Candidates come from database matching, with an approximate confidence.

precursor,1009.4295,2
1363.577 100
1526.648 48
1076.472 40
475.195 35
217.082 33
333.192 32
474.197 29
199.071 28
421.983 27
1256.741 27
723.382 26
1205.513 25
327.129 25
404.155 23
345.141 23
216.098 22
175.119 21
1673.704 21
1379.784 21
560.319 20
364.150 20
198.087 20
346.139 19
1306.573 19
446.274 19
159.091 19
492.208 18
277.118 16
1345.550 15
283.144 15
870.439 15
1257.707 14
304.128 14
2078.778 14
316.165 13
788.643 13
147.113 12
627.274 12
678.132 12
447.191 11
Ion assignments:
147.113 → y1 +K
333.192 → y2 +W
446.274 → y3 +L
560.319 → y4 +N
723.382 → y5 +Y
870.439 → y6 +F
1076.472 → y8 +GC(+45.99)
1205.513 → y9 +E
1306.573 → y10 +T
1363.577 → y11 +G
1526.648 → y12 +Y
1673.704 → y13 +F
216.098 → b3 +GAS
345.141 → b4 +E
492.208 → b5 +F
316.165 → y2-NH3
1345.550 → y11-H2O
198.087 → b3-H2O
327.129 → b4-H2O
474.197 → b5-H2O
199.071 → internal SE-H2O
217.082 → internal SE
277.118 → internal EF
346.139 → internal SEF-H2O
364.150 → internal SEF
159.091 → imm(W)
Proposed peptide: GASEFYGTEGC(+45.99)FYNLWK [high, 99%]
Modified residues: methylthio (MMTS) blocking on C11
Elemental formula: C93H124N20O27S2
Precursor mass error: +2.9 ppm
Explained intensity: 72%
Cleavages seen: 13 of 16
Protein's organism: Diaphorina citri
Neutral mass: 2016.844 Da

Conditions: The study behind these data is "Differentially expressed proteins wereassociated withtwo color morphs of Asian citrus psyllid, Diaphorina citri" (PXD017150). Sample source (organism): Diaphorina citri. Proteolysis: trypsin. For these measurements the instrument was Q Exactive.